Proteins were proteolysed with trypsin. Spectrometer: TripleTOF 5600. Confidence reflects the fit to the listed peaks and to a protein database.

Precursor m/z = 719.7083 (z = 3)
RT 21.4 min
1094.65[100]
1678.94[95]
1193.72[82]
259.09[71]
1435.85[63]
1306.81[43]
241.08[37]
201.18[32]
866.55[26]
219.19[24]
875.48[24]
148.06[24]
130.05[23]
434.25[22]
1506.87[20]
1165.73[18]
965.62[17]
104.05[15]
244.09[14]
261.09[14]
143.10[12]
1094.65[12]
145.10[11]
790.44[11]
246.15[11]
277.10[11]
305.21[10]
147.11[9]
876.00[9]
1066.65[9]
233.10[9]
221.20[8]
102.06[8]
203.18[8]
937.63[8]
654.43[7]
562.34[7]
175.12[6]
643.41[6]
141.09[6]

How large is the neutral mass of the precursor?
In daltons, 2156.103, from (m/z − 1.00728) × 3.

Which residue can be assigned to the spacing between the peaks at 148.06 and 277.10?
The two peaks differ by 129.04; this matches glutamate (E), residue mass 129.04.

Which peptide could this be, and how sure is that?
[iTRAQ8plex]-EK[iTRAQ8plex]VEVIEAGDAMEE (high, 99%)

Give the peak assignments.
104.05,imm(M)
130.05,y1-H2O
148.06,y1
259.09,y2-H2O
277.10,y2
305.21,cleaved tag
434.25,b1
866.55,b2
875.48,b11++
937.63,a3
965.62,b3
1094.65,b4
1165.73,a5
1193.72,b5
1306.81,b6
1435.85,b7
1506.87,b8
1678.94,b10

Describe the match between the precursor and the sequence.
With a calculated m/z of 719.7117, the error comes to -4.7 ppm.